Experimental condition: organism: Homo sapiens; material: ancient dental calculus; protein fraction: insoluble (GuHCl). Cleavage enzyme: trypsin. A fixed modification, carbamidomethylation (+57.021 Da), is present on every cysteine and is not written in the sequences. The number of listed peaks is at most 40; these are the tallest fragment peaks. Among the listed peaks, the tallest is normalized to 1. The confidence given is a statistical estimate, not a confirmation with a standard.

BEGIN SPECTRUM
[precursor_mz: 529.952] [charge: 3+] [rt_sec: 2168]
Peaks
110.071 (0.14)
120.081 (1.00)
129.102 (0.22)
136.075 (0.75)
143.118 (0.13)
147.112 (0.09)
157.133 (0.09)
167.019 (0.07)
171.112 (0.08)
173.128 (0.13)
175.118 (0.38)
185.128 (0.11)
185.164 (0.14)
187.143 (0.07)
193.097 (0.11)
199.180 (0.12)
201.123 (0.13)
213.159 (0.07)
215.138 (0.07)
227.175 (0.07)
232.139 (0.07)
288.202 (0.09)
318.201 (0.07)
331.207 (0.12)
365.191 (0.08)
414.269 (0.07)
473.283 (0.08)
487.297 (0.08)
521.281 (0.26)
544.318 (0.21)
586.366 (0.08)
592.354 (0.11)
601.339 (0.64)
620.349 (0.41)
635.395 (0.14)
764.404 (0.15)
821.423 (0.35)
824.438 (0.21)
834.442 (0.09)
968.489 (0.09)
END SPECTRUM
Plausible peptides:
* HGGIVGVFGYGGGVVGR (99%)
PTMs: none
Molecular formula: C72H110N22O19
Explained intensity: 74%
Backbone bonds with an ion: 11 of 16
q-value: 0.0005
Measured neutral mass: 1586.834 Da
Order taken from the database: H1-I4, V5-G6, G13-V14
Assignments:
mz,ion
110.071,Imm-H
120.081,Imm-F
136.075,Imm-Y
143.118,internal-GI-CO
171.112,internal-GI
175.118,y1
185.164,internal-IV-CO
213.159,internal-IV
232.139,y2
331.207,y3
365.191,b4
487.297,y5
521.281,b6
544.318,y6
592.354,a7
601.339,y7
620.349,b7
764.404,y8
821.423,y9
824.438,b9
968.489,y10